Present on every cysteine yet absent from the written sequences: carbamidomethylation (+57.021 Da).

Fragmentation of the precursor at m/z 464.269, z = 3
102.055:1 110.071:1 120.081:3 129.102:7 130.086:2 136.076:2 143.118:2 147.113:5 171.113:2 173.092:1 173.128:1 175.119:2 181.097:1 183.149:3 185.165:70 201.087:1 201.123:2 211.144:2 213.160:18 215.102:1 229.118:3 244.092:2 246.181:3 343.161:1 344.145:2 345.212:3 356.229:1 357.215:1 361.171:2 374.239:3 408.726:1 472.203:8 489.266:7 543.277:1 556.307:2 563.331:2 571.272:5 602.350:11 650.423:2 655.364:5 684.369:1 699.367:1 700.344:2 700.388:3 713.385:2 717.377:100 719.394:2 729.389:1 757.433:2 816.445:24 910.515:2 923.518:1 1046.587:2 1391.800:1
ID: (+26)-LAEKPIGPVDPTK, 40%
Measured neutral mass: 1389.785 Da
Peak labels: y1-H2O = 129.102, y1 = 147.113, y3 = 345.212, a2 = 183.149, y7 = 713.385, y1-NH3 = 130.086, b10 = 1046.587, b2 = 211.144, y9 = 923.518, imm. E = 102.055

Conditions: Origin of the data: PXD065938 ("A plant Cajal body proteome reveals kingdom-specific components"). Source organism: Nicotiana benthamiana. Recorded for this sample: material: leaf nuclear fractions and isolated Cajal bodies; extract: fluorescence-activated sorted nuclei and particles, crosslink reversed; method: label-free, Orbitrap Exploris 480, top20 HCD; pooled peak list. The protease here was trypsin. The peak lists were processed by MaxQuant, which moves fragments of known charge to their 1+ m/z.